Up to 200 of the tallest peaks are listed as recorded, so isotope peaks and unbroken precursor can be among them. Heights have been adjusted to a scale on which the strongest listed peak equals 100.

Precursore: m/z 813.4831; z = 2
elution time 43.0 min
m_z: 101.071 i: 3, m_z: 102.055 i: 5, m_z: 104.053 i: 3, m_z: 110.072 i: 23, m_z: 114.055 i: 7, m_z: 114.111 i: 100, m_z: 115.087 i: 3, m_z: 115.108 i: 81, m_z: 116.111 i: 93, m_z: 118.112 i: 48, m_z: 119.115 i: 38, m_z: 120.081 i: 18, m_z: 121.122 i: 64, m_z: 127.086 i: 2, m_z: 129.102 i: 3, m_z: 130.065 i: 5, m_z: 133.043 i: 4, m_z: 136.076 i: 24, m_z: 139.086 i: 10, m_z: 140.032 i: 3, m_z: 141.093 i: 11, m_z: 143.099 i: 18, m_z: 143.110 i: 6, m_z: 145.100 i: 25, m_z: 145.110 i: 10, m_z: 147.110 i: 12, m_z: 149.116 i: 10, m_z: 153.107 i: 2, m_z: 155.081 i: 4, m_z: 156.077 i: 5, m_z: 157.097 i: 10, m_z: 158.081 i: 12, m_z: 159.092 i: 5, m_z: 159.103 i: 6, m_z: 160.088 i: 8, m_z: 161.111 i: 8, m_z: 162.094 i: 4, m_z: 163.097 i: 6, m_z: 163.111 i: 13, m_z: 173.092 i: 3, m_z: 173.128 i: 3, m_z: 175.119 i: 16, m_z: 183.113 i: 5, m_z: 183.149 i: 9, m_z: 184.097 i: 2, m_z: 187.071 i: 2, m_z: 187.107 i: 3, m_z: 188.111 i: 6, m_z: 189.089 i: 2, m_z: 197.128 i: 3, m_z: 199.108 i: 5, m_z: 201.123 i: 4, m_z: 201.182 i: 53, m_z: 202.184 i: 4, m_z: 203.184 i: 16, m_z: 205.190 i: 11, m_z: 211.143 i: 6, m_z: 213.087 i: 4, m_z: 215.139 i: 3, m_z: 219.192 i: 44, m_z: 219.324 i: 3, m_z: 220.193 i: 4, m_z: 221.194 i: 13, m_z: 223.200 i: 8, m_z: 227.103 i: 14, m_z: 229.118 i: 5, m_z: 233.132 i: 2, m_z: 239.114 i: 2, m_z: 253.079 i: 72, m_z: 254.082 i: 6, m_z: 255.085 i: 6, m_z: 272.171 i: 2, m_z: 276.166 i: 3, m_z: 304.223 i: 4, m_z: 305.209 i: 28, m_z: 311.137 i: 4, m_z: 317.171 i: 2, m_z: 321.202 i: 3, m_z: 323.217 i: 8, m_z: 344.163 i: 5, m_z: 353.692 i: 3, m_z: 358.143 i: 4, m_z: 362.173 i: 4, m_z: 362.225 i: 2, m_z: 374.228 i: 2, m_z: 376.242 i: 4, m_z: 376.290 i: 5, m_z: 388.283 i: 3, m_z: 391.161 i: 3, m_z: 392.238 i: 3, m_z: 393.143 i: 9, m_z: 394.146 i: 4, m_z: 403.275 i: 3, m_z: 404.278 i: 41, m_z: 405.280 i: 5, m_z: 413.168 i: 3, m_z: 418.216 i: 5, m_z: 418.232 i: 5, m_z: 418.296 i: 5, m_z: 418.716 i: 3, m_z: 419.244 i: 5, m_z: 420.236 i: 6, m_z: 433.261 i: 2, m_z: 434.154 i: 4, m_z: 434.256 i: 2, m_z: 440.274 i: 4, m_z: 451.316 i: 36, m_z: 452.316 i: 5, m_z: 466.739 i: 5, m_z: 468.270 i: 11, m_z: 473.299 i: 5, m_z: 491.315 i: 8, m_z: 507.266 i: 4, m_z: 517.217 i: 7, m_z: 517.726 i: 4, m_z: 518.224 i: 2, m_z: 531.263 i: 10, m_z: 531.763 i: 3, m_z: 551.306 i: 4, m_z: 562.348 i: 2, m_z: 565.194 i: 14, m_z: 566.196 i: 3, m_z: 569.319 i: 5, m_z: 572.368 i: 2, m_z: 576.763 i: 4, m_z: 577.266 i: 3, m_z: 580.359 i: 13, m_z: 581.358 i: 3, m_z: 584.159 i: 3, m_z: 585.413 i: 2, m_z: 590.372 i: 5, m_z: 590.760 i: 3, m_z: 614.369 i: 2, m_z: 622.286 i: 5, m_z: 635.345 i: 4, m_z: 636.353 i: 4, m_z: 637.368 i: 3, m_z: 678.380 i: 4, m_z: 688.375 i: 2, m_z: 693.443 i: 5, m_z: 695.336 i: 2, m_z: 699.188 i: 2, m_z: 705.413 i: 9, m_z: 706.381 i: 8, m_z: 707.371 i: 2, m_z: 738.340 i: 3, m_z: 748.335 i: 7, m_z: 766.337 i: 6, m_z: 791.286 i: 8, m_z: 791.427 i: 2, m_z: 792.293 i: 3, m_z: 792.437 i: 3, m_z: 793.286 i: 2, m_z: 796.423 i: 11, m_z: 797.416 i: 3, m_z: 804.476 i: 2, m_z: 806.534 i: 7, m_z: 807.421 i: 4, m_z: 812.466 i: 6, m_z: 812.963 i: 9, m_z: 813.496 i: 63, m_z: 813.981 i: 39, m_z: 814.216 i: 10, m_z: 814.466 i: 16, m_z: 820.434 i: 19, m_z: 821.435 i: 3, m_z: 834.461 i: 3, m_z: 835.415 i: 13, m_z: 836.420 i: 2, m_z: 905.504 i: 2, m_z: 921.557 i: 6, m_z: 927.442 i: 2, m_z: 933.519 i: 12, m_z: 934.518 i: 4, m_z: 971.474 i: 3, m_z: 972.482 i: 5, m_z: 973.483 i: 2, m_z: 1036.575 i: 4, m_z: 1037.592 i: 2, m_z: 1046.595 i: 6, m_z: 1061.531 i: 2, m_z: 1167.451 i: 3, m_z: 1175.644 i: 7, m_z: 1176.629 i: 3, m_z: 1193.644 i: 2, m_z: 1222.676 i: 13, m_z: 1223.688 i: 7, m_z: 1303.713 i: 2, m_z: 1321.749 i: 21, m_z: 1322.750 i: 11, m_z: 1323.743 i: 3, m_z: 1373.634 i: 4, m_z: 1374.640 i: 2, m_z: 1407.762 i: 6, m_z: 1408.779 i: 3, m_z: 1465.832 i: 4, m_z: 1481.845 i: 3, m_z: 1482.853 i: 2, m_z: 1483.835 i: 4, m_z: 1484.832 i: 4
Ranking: {"(+304.21)-VSVDDLIEK(+304.21)": "very strong, 99%"}
Molecular formula: C58[13C]14H124N16[15N]2O23
Calculated monoisotopic mass: 1624.9497 Da
Taxon: Penaeus vannamei
Ion assignments: 114.111 [reporter ion], 116.111 [reporter ion], 115.108 [reporter ion], 121.122 [reporter ion], 118.112 [reporter ion], 404.278 [b1+], 119.115 [reporter ion], 451.316 [y1+], 820.434 [b5+], 580.359 [y2+], 1222.676 [y8+], 933.519 [b6+], 705.413 [b4+], 491.315 [b2+], 1223.688 [y8+ iso1], 806.534 [y4+], 1175.644 [b8+], 1046.595 [b7+], 921.557 [y5+], 376.290 [a1+], 102.055 [E immonium], 452.316 [y1+ iso1], 693.443 [y3+], 590.372 [b3+], 473.299 [b2-H2O+], 405.280 [b1+ iso1], 934.518 [b6+ iso1], 1036.575 [y6+], 792.437 [a5+], 821.435 [b5+ iso1], 581.358 [y2+ iso1], 804.476 [parent-H2O++], 562.348 [y2-H2O+], 572.368 [b3-H2O+]

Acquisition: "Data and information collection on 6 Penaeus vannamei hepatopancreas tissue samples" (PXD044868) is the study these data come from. Species sampled: Penaeus vannamei. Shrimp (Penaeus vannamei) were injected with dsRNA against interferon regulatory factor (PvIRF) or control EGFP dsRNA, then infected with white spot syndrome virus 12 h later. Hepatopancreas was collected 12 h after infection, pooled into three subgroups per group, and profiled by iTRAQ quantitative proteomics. The protein sample was treated with trypsin for digestion. The mass spectrometer was Q Exactive HF.